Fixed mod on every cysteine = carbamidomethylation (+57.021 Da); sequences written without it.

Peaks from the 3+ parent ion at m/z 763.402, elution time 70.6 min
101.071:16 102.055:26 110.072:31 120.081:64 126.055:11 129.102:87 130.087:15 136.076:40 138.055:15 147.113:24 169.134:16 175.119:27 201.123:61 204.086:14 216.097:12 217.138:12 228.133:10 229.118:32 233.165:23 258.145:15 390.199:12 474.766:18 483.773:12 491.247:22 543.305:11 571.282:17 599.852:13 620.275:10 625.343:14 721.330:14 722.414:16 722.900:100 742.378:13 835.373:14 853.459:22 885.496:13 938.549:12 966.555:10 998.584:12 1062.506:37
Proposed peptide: VEADRPGKLFIGGLNTETNEK
Certainty: near certain, 99%
Mods: none; Calculated mass: 2287.1808 Da; Intensity explained: 57%; Neutral mass: 2287.184 Da; Order not fixed by the main ion series: V1-E2, A3-R5, P6-K8, F10-I11, G12-L14, T16-E17, N19-E20
Fragment annotation:
101.071 16 unassigned
102.055 26 imm. E
110.072 31 unassigned
120.081 64 imm. F
126.055 11 unassigned
129.102 87 y1-18
130.087 15 y1-17
136.076 40 unassigned
138.055 15 unassigned
147.113 24 y1
169.134 16 unassigned
175.119 27 unassigned
201.123 61 a2
204.086 14 unassigned
216.097 12 internal-NT
217.138 12 unassigned
228.133 10 internal-LN
229.118 32 b2
233.165 23 unassigned
258.145 15 y2-18
390.199 12 y3
474.766 18 b9-18(2+)
483.773 12 b9(2+)
491.247 22 y4
543.305 11 unassigned
571.282 17 b5
599.852 13 unassigned
620.275 10 unassigned
625.343 14 unassigned
721.330 14 y6
722.414 16 unassigned
722.900 100 unassigned
742.378 13 unassigned
835.373 14 y7
853.459 22 b8
885.496 13 unassigned
938.549 12 a9
966.555 10 b9
998.584 12 unassigned
1062.506 37 y10

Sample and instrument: The sample is from Homo sapiens. Recorded for this sample: material: peripheral blood mononuclear cells; treatment: inflammatory stimulation; extract: nuclear proteins; method: Q Exactive LC-MS/MS. Digested with trypsin. The fragmentation method was HCD.